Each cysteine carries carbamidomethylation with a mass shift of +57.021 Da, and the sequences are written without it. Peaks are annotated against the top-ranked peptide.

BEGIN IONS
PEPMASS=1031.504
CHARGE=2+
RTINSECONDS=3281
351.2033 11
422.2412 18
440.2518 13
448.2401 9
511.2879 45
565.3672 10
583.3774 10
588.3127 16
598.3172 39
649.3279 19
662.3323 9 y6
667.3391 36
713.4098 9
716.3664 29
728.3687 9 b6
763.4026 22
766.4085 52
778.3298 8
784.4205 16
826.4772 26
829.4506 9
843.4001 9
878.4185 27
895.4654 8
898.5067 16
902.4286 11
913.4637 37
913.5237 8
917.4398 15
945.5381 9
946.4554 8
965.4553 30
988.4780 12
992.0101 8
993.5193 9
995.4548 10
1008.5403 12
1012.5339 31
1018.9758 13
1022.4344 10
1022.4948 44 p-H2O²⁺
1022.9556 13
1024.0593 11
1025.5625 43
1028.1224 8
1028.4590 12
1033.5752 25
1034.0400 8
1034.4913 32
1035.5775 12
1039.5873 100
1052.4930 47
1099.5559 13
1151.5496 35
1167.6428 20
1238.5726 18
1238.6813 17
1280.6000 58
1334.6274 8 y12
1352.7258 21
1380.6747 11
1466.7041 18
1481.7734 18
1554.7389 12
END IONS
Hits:
1. EKDEIINQVMAEGEELSK (uncertain, 55%)
2. QVRSPCLGDKFSSMHGQK (outside chance, 15%)
3. something else (outside chance, 30%)
Another sequence also explains some of the peaks.

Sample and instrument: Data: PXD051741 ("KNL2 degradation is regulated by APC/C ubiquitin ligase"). Source species: Arabidopsis thaliana. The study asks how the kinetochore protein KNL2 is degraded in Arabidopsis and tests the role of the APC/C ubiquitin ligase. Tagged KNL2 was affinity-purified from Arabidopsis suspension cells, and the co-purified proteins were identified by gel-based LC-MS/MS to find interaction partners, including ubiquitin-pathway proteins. Conditions of this sample: extract: IgG bead affinity purification, in-gel tryptic digest. Digestion of the proteins employed trypsin. The spectra were recorded on maXis.